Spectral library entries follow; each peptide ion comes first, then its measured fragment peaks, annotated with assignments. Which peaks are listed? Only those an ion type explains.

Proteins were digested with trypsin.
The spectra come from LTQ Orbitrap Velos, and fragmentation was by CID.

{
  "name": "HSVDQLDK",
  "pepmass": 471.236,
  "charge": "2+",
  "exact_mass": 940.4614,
  "peakList": [[147.112, 2, "y1+"], [225.098, 7, "b2+"], [262.139, 3, "y2+"], [421.181, 4, "b4-H2O+"], [439.192, 11, "b4+"], [462.231, 100, "p-H2O++"], [485.270, 2, "y4-H2O+"], [486.254, 2, "y4-NH3+"], [503.281, 12, "y4+"], [567.252, 1, "b5+"], [618.308, 3, "y5+"], [662.323, 1, "b6-H2O+"], [680.334, 2, "b6+"], [717.375, 11, "y6+"], [777.350, 3, "b7-H2O+"], [795.361, 8, "b7+"], [804.407, 13, "y7+"]]
}
Estimated confidence: 0.99

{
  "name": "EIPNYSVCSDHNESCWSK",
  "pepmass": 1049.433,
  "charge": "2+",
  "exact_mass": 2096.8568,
  "peakList": [[375.165, 2, "int(PNY)"], [420.221, 1, "y3+"], [462.200, 2, "int(PNYS)"], [523.232, 2, "y4+"], [599.280, 8, "b5-H2O+"], [610.265, 5, "y5+"], [617.293, 1, "b5+"], [664.274, 1, "int(PNYSVC)"], [739.307, 2, "y6+"], [822.824, 4, "y14++"], [853.348, 5, "y7+"], [888.393, 1, "b8-H2O+"], [919.367, 7, "y16-H2O++"], [919.864, 12, "y16-NH3++"], [928.370, 100, "y16++"], [984.910, 2, "y17++"], [985.410, 3, "y17++ isotope"], [990.408, 9, "y8+"], [1105.438, 3, "y9+"], [1192.469, 5, "y10+"], [1227.514, 2, "b11-H2O+"], [1295.476, 14, "y11+"], [1394.541, 5, "y12+"], [1470.591, 3, "b13-H2O+"], [1481.570, 11, "y13+"], [1488.592, 2, "b13+"], [1644.651, 2, "y14+"], [1661.622, 1, "b15-NH3+"], [1847.706, 1, "b16-NH3+"]]
}
Estimated confidence: 0.99

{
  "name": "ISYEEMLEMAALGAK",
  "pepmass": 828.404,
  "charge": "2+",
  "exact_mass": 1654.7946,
  "peakList": [[275.171, 29, "y3+"], [388.254, 41, "y4+"], [459.292, 88, "y5+"], [493.225, 12, "b4+"], [530.329, 75, "y6+"], [594.278, 5, "a5+"], [604.259, 6, "b5-H2O+"], [622.275, 14, "b5+"], [661.369, 91, "y7+"], [719.336, 5, "y13-H2O++"], [728.342, 38, "y13++"], [735.296, 22, "b6-H2O+"], [753.309, 42, "b6+"], [790.411, 100, "y8+"], [848.380, 13, "b7-H2O+"], [866.394, 38, "b7+"], [903.496, 60, "y9+"], [977.430, 12, "b8-H2O+"], [995.445, 37, "b8+"], [1034.539, 45, "y10+"], [1126.476, 29, "b9+"], [1163.577, 30, "y11+"], [1179.498, 10, "b10-H2O+"], [1197.515, 48, "b10+"], [1268.553, 39, "b11+"], [1292.620, 14, "y12+"], [1381.638, 43, "b12+"], [1438.650, 13, "b13+"], [1509.682, 17, "b14+"]]
}
Estimated confidence: 0.99